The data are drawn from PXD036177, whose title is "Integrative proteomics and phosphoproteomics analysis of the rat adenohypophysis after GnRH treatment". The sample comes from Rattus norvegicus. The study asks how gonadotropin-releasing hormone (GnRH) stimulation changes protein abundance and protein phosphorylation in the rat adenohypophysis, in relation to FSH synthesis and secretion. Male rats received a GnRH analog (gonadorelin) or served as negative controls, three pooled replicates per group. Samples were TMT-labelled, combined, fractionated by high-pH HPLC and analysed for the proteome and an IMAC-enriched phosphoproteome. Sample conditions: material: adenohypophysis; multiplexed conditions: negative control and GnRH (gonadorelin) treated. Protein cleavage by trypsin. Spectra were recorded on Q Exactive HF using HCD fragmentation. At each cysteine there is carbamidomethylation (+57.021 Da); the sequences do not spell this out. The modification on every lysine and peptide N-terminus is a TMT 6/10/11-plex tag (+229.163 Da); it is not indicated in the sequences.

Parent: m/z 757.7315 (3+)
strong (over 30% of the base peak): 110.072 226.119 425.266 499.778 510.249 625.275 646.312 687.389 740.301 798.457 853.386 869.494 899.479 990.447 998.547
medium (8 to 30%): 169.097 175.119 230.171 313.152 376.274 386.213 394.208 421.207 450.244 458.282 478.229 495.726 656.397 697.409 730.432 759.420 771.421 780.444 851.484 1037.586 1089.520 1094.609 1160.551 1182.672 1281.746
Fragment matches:
175.119,y_1
510.249,y_4
625.275,y_5
740.301,y_6
853.386,y_7
990.447,y_8
495.726,y_8^2
1089.520,y_9
1160.551,y_10
656.397,b_4
771.421,b_5
899.479,b_6
998.547,b_7
1182.672,b_9
1281.746,b_10
1094.609,b_8-NH3
110.072,imm(H)
230.171,tag ion
Candidate: ALNQDQVIAVHIDN(deam)GFMR
Conf.: high
PTMs: deamidation on N14 | Molecular formula: C96[13C]4H160N27[15N]O30S | Calculated mass: 2270.1680 Da | Error: +2.0 ppm | Bond coverage: 12 of 17 | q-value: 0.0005 | Order not shown by the fragments: A1-Q4, G15-M17